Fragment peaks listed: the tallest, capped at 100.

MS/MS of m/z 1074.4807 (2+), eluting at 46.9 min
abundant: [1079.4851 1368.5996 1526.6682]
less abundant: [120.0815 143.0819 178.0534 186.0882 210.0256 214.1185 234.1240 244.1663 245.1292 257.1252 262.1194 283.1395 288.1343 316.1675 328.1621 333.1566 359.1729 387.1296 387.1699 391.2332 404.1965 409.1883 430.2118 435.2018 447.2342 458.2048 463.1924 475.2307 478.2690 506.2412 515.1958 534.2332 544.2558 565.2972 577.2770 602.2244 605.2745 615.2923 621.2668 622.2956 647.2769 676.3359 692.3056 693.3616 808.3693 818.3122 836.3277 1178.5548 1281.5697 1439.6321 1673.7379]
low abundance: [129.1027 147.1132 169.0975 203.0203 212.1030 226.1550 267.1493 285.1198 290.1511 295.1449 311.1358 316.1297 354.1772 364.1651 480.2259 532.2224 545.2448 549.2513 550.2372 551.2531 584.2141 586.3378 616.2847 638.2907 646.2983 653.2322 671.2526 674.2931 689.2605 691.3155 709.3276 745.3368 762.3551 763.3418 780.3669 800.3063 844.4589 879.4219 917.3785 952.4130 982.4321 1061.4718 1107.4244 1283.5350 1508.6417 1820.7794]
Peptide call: AAANFFSASCVPCADQSSFPK
Estimated confidence: 99%
Lower-ranked matches: n/a
Calculated mass: 2146.9452 Da; Precursor mass error: +0.8 ppm; Matched intensity: 69%; Bond coverage: 18 of 20; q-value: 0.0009; Source protein: Serotransferrin (TF, Q29443); Residues: 167-187; Taxon: Bos taurus; Precursor neutral mass: 2146.947 Da
Fragment assignments: 1079.49: y10; 1368.60: y13; 1526.67: y15; 475.23: b5; 244.17: y2; 1281.57: y12; 1439.63: y14; 1673.74: y16; 693.36: y6; 1178.55: y11; 328.16: b4; 333.16: internal ANF; 458.20: b5-NH3; 143.08: b2; 404.20: internal AANF; 565.30: y5; 120.08: immonium F; 692.31: b7-NH3; 262.12: internal NF; 605.27: b6-NH3; 186.09: internal AN; 622.30: b6; 245.13: internal FP; 515.20: internal PCADQ; 257.13: internal AAN; 676.34: y6-NH3; 478.27: y4; 214.12: b3; 602.22: internal PCADQS; 391.23: y3; 447.23: a5; 234.12: internal NF-CO; 387.17: internal SCVP; 409.19: internal NFF; 780.37: b8; 763.34: b8-NH3; 1061.47: y10-H2O; 709.33: b7; 879.42: y8; 129.10: y1-H2O; 311.14: b4-NH3; 226.16: y2-H2O; 480.23: internal ANFF; 982.43: y9; 762.36: b8-H2O; 691.32: b7-H2O; 295.14: internal FF; 147.11: y1; 1820.78: y17; 1508.64: y15-H2O; 952.41: b10-H2O; 267.15: internal FF-CO

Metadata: Source organism: Homo sapiens. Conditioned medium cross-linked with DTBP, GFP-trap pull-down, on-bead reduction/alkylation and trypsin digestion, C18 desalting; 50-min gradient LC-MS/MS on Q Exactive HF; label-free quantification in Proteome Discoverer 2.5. Recorded for this sample: material: conditioned medium; extract: GFP-trap immunoprecipitation after DTBP cross-linking. The sample was digested using trypsin. The measurements used Q Exactive HF as the mass spectrometer and HCD for fragmentation.